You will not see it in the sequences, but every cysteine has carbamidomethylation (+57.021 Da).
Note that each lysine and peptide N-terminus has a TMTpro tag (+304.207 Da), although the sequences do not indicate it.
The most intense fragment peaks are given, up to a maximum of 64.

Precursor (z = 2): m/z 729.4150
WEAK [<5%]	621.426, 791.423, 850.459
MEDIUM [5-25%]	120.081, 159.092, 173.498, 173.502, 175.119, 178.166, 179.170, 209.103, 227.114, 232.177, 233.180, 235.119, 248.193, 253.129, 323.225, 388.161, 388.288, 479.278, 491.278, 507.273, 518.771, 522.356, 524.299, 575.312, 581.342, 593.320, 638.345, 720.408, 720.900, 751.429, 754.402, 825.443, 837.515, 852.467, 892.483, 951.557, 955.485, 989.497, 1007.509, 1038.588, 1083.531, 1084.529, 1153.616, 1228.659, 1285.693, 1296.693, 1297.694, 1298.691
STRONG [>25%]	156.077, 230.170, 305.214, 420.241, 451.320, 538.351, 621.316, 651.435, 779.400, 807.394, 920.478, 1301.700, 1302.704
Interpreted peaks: 451.32: y1 +K; 538.35: y2 +S; 651.44: y3 +I; 837.52: y4 +W; 951.56: y5 +N; 1038.59: y6 +S; 420.24: b1 +D; 507.27: b2 +S; 621.32: b3 +N; 807.39: b4 +W; 920.48: b5 +I; 1007.51: b6 +S; 989.50: b6-H2O; 479.28: a2; 593.32: a3; 779.40: a4; 892.48: a5; 720.41: precursor-H2O++; 720.90: precursor-NH3++; 388.16: internal SNW; 159.09: Imm-W; 305.21: intact tag
Proposed sequence: DSNWISK
Estimated confidence: 99%
Chemical formula: C53[13C]14H106N12[15N]4O19; Calculated mass: 1456.8171 Da; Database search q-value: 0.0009; Protein: Transferrin receptor protein 1 (Tfrc, Q99376); Taxon: Rattus norvegicus; Precursor neutral mass: 1456.815 Da; Residues whose order the peaks leave open: none

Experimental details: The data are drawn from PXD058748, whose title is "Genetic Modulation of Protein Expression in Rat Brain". The material is from Rattus norvegicus. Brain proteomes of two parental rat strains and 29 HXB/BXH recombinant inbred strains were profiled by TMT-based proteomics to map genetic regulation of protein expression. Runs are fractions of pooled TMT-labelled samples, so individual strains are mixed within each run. Recorded for this sample: material: whole brain. Protease for the digest: trypsin. Setup: Orbitrap Fusion, HCD.